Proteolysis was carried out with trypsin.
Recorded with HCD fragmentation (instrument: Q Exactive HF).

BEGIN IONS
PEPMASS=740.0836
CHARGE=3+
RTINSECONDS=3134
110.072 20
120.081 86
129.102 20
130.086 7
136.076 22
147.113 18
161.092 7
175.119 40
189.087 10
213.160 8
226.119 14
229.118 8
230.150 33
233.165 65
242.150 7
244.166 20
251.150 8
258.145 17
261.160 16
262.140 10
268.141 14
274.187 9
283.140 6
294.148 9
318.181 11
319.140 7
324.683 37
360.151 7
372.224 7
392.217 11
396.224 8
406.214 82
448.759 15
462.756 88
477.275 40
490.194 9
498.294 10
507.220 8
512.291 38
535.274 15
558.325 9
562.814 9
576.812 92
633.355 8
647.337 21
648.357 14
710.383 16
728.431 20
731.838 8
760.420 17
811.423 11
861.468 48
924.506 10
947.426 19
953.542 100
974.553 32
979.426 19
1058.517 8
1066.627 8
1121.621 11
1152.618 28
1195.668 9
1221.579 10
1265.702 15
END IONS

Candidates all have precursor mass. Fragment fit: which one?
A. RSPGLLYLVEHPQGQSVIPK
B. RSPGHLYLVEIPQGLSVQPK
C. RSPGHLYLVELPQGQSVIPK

Best fit: B

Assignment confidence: secure, 99%
Ion assignments: 953.542 = y(9), 576.812 = b(10)++, 462.756 = b(8)++, 406.214 = b(7)++, 477.275 = y(9)++, 512.291 = b(9)++, 324.683 = b(6)++, 1152.618 = b(10), 136.076 = imm(Y), 728.431 = y(7), 129.102 = y(1)-H2O, 110.072 = imm(H), 244.166 = y(2), 147.113 = y(1), 258.145 = internal GLS, 1265.702 = b(11), 535.274 = b(5), 648.357 = b(6), 268.141 = b(5)++, 226.119 = internal PQ, 811.423 = b(7), 924.506 = b(8), 558.325 = y(5), 1195.668 = y(11), 213.160 = internal LV, 1066.627 = y(10), 251.150 = internal HL, 229.118 = internal VE, 633.355 = b(11)++, 396.224 = internal IPQG, 130.086 = y(1)-NH3, 372.224 = y(3), 283.140 = internal PQG
Probable co-eluting peptide: STGNFLTLSQAVDK, charge 2, m/z 740.89; its peaks: 189.087 = b(2), 262.140 = y(2), 360.151 = b(4), 507.220 = b(5), 647.337 = y(6), 760.420 = y(7), 861.468 = y(8), 974.553 = y(9), 1121.621 = y(10)